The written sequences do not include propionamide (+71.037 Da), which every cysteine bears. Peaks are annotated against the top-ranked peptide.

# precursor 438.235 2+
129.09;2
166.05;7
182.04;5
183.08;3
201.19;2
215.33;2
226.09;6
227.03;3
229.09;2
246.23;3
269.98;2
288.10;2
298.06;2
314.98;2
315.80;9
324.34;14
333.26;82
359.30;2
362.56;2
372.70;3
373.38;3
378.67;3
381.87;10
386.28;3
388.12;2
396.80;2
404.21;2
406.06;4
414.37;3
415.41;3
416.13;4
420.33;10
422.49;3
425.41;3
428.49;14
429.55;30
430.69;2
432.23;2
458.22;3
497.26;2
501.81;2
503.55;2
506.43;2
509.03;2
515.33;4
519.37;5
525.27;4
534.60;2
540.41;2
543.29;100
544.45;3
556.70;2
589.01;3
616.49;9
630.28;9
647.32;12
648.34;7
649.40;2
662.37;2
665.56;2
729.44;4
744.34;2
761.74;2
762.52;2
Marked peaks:
333.26,y2
519.37,y4
647.32,y5
324.34,y5++
381.87,y6++
428.49,b4
543.29,b5
729.44,b6
744.34,y6-H2O
525.27,b5-H2O
201.19,a2
515.33,a5
429.55,p-H2O++
544.45,b5 M+1
648.34,y5 M+1
Possible peptides: {"IDKADWK": "99%"}
Modifications: none | Explained intensity: 65% | Bond coverage: 6 of 6 | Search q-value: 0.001 | Protein match: Transketolase (CPZ25_010845, A0A4P9C8J2) | Position in protein: 131-137 | Organism: Eubacterium maltosivorans | Residues the ladder does not order: none

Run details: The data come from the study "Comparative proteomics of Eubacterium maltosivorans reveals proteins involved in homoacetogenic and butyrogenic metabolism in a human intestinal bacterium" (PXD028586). Source species: Eubacterium maltosivorans. Sample conditions: material: cells; time: late exponential phase. Protein cleavage by trypsin. Fragmentation by CID; spectra measured on LTQ Orbitrap. Fragment masses are of low resolution, good to about 0.5 m/z.